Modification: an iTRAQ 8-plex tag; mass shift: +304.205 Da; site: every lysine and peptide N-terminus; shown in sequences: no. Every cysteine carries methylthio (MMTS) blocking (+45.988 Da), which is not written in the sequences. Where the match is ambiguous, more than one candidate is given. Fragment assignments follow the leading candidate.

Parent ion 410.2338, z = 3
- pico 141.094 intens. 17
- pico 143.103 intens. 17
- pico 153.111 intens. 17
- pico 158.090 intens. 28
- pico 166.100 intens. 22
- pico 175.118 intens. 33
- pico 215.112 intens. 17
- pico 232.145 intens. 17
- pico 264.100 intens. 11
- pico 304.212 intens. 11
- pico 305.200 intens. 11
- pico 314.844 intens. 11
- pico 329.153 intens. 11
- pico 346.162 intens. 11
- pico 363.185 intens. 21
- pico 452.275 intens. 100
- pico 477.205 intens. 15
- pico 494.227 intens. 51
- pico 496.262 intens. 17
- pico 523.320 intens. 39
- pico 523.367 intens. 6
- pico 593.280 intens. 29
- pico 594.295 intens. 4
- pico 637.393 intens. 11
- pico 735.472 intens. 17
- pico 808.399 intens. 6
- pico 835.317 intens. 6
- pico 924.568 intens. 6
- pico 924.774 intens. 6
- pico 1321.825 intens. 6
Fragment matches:
b1	452.275
y4	494.227
b2	523.320
y1	175.118
y5	593.280
y1-NH3	158.090
y3	363.185
y2-NH3	215.112
y2	232.145
b4	735.472
Proposed sequence: FAIVMMGR [99%]
Modifications: only the fixed ones
Mass error: +1.7 ppm
Share of listed intensity explained: 61%
Protein match: Ubiquitin carboxyl-terminal hydrolase 7 (USP7, Q93009)
Species: Homo sapiens
Precursor neutral mass: 1227.680 Da
Order not fixed by the main ion series: none

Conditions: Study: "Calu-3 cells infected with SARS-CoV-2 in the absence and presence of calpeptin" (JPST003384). Material from Homo sapiens was analysed. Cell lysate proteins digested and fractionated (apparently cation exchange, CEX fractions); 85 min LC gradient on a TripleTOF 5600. Recorded for this sample: strain: Calu-3; material: cells. Digested with trypsin. These spectra were measured on TripleTOF 5600.